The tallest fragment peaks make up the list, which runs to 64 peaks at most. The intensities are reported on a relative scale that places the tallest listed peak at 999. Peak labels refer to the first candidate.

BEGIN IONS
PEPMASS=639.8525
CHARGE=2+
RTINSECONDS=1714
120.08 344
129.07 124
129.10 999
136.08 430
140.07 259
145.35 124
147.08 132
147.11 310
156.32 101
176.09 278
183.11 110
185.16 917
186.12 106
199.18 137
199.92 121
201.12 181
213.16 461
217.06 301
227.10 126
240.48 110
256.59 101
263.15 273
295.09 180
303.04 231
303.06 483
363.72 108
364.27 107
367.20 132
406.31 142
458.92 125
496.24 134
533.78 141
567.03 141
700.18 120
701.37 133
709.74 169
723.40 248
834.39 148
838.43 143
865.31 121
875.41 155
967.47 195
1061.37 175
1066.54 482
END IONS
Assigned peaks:
| m/z | ion |
|---|---|
| 147.11 | y1+ +K |
| 367.20 | y3+ +GY |
| 496.24 | y4+ +E |
| 723.40 | y6+ +KV |
| 838.43 | y7+ +D |
| 967.47 | y8+ +E |
| 1066.54 | y9+ +V |
| 533.78 | y9++ |
| 213.16 | b2+ +LV |
| 129.10 | y1-H2O+ |
| 185.16 | a2+ |
| 136.08 | Imm-Y |
Top candidate: LVVEDKVEGYK, very strong
Chemical formula: C58H95N13O19
Theoretical neutral mass: 1277.6867 Da
Error: +2.9 ppm
Share of listed intensity explained: 46%
Backbone bonds with an ion: 7 of 10
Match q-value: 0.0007
From protein: Large ribosomal subunit protein uL4 (RPL4, P36578)
Protein positions: 152-162
Organism: Homo sapiens
Precursor neutral mass: 1277.690 Da
Peptide ends: one end was not made by the enzyme

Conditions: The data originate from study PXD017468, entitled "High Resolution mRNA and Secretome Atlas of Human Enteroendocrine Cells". Sample from Homo sapiens. Digested with trypsin. Instrument and fragmentation method: Q Exactive HF, HCD.